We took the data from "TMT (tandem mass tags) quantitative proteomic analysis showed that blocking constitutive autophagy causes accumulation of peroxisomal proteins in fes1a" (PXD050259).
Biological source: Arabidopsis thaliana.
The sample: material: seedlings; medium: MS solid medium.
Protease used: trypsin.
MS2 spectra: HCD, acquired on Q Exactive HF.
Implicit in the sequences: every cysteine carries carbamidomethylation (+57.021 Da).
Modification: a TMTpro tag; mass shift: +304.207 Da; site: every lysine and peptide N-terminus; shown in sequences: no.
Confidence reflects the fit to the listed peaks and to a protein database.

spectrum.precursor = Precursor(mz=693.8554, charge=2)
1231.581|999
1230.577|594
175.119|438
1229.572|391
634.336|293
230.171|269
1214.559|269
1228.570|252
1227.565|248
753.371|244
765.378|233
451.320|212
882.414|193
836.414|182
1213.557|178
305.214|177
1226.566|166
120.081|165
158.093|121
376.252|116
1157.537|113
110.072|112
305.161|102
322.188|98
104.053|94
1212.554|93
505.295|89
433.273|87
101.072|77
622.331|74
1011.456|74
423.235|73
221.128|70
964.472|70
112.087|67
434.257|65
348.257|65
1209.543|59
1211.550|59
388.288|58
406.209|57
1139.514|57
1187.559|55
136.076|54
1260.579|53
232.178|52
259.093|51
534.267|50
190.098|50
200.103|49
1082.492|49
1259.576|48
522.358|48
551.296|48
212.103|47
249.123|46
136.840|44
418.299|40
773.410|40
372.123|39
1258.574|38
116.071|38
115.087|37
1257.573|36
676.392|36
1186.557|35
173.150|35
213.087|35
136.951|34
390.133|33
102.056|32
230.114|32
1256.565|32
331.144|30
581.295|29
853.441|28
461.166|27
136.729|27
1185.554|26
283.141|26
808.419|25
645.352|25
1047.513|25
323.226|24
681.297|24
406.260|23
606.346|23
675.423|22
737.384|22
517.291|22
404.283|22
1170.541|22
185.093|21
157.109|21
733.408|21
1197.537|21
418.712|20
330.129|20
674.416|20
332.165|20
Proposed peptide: AEEMAQTFR
Estimated confidence: 99%
Error: +2.1 ppm
Bond coverage: 8 of 8
Fragment annotation: 175.119: y1; 322.188: y2; 423.235: y3; 551.296: y4; 622.331: y5; 753.371: y6; 882.414: y7; 1011.456: y8; 376.252: b1; 505.295: b2; 634.336: b3; 765.378: b4; 836.414: b5; 964.472: b6; 157.109: y1-H2O; 158.093: y1-NH3; 305.161: y2-NH3; 406.209: y3-NH3; 534.267: y4-NH3; 1047.513: b7-H2O; 348.257: a1; 606.346: a3; 737.384: a4; 808.419: a5; 331.144: int MAQ; 372.123: int EEM-H2O; 390.133: int EEM; 101.072: imm. Q; 102.056: imm. E; 104.053: imm. M; 112.087: imm. R-NH3; 120.081: imm. F; 305.214: whole tag